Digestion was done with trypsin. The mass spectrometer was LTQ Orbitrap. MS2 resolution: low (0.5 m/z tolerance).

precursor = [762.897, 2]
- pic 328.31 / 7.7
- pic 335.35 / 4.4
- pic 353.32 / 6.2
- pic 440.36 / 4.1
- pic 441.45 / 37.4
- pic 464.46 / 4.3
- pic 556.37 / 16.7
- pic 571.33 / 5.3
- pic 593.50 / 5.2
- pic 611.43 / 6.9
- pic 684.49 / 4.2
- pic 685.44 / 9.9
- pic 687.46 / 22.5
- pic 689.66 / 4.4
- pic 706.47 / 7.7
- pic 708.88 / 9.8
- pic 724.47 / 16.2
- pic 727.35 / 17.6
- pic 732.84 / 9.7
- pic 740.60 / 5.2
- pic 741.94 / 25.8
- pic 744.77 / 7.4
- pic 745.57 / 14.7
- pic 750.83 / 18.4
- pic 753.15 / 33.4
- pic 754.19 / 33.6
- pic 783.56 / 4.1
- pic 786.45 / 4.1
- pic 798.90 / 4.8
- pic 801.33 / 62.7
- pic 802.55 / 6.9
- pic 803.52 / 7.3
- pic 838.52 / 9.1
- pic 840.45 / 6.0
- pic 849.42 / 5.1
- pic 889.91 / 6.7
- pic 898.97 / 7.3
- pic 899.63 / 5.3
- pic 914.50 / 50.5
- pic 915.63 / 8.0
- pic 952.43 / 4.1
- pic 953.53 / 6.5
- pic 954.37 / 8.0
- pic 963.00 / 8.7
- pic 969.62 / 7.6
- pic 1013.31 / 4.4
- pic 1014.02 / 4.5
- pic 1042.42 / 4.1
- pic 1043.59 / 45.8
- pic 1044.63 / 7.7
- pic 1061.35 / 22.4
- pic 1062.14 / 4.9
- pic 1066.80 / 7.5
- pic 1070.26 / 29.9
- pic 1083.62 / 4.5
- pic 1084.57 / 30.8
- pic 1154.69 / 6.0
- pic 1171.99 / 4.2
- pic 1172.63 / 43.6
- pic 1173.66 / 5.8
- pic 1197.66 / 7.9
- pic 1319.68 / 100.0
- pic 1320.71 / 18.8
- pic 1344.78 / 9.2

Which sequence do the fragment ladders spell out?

Precursor m/z 762.897 at 2+ works out to 1523.779 Da neutral mass.

In the y series, reading runs from the C-terminus and begins at water plus a proton (19.018):
y 328.31: +309.29 = a gap, not read here
y 441.45: +113.14 = L/I
y 556.37: +114.92 = D
y 687.46: +131.09 = M
y 801.33: +113.87 = N
y 914.50: +113.17 = L/I
y 1043.59: +129.09 = E
y 1172.63: +129.04 = E
y 1319.68: +147.05 = F
Going from the last y ion to the whole peptide (MH+): 205.11 = a gap, not read here

From a start of one proton (1.007), the b ions read from the N-terminal end:
b 353.32: +352.31 = a gap, not read here
b 611.43: +258.11 = tentatively E + E
b 724.47: +113.04 = L/I
b 838.52: +114.05 = N
b 969.62: +131.10 = M
b 1084.57: +114.95 = D
b 1197.66: +113.09 = L/I
b 1344.78: +147.12 = F
Step from the last b ion to MH+ less water: 162.00 = a gap, not read here

Partial sequence: [gap 205.11]FEELNMDLF[gap 162.00]. Mass does not tell L from I, so L stands for either.

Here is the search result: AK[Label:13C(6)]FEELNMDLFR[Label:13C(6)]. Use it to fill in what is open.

205.11 Da is AK[Label:13C(6)], whose residues add up to 205.152.
162.00 Da is R[Label:13C(6)], whose residues add up to 162.121.
The whole peptide comes to 1523.785 Da, against 1523.779 measured.

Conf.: firm, 99%
Explained peaks: 328.31 -> y2, 441.45 -> y3, 556.37 -> y4, 687.46 -> y5, 801.33 -> y6, 914.50 -> y7, 1043.59 -> y8, 1172.63 -> y9, 1319.68 -> y10, 727.35 -> y11++, 353.32 -> b3, 611.43 -> b5, 724.47 -> b6, 838.52 -> b7, 969.62 -> b8, 1084.57 -> b9, 1197.66 -> b10, 1344.78 -> b11, 783.56 -> y6-H2O, 1154.69 -> y9-H2O, 335.35 -> b3-H2O, 464.46 -> b4-H2O, 593.50 -> b5-H2O, 706.47 -> b6-H2O, 952.43 -> b8-NH3, 754.19 -> p-H2O++, 915.63 -> y7 iso1, 1044.63 -> y8 iso1, 1173.66 -> y9 iso1, 1320.71 -> y10 iso1